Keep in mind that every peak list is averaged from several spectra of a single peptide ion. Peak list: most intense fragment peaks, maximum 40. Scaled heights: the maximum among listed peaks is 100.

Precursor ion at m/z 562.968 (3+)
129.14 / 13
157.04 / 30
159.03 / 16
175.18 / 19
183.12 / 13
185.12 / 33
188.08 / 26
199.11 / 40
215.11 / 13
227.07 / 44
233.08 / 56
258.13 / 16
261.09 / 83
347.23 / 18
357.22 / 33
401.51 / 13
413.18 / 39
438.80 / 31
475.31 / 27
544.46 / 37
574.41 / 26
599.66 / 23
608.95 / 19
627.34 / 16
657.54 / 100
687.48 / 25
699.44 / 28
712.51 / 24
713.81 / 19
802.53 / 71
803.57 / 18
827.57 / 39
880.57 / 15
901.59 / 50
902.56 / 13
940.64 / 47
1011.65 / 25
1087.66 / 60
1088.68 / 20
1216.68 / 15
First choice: MELPEWVDIVKTAR, 0.99
Modified residues: none; Molecular formula: C76H123N19O22S; Bond coverage: 11 of 13
Fragment assignments: y1 at 175.18; y3 at 347.23; y4 at 475.31; y5 at 574.41; y6 at 687.48; y7 at 802.53; y8 at 901.59; y9 at 1087.66; y9(2+) at 544.46; y10 at 1216.68; y10(2+) at 608.95; y11(2+) at 657.54; y11(3+) at 438.80; y12(2+) at 713.81; b2 at 261.09; y1-H2O at 157.04; b12-H2O(2+) at 712.51; a2 at 233.08; immonium W at 159.03; y7+i at 803.57; y8+i at 902.56; y9+i at 1088.68

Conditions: organism=Zea mays. Fragmentation = HCD. Fragments were measured at unit resolution, so match them within 0.5 m/z.